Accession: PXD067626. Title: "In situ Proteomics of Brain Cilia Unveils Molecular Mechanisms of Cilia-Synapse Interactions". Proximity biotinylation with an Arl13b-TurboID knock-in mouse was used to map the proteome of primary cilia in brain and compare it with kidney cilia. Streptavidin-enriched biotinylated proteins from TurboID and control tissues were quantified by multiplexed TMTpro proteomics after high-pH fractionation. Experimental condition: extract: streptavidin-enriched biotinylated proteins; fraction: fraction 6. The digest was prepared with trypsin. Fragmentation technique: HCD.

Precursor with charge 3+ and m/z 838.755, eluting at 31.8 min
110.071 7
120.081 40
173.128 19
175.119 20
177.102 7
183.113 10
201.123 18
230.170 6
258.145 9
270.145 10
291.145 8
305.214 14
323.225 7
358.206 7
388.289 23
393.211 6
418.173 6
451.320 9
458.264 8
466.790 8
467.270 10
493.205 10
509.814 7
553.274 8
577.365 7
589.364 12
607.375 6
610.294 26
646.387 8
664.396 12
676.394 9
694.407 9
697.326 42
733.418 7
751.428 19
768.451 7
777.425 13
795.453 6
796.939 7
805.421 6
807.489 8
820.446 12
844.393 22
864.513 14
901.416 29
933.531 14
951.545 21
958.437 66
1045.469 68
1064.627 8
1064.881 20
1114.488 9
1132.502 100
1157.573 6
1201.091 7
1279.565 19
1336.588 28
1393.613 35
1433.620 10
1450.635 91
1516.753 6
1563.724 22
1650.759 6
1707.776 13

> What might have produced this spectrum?
ISSSK[TMTpro]GSLGGGFSSGGFSGGSFSR, very high, 99%

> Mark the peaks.
imm. F: 120.08
a2: 173.13
y1: 175.12
b2-H2O: 183.11
b2: 201.12
GSL internal: 258.15
b3-H2O: 270.15
tag ion: 305.21
b7-H2O(2+): 467.27
y5: 553.27
SK[TMTpro]G internal: 577.37
SSK[TMTpro]-H2O internal: 589.36
SSK[TMTpro] internal: 607.38
y6: 610.29
SSK[TMTpro]G internal: 664.40
SSSK[TMTpro] internal: 694.41
y7: 697.33
b5: 807.49
y8: 844.39
b6: 864.51
y9: 901.42
b7-H2O: 933.53
b7: 951.55
y10: 958.44
y11: 1045.47
b8: 1064.63
y12-H2O: 1114.49
y12: 1132.50
y22(2+): 1157.57
y23(2+): 1201.09
y13: 1279.57
y14: 1336.59
y15: 1393.61
y16-NH3: 1433.62
y16: 1450.64
y17: 1563.72
y18: 1650.76
y19: 1707.78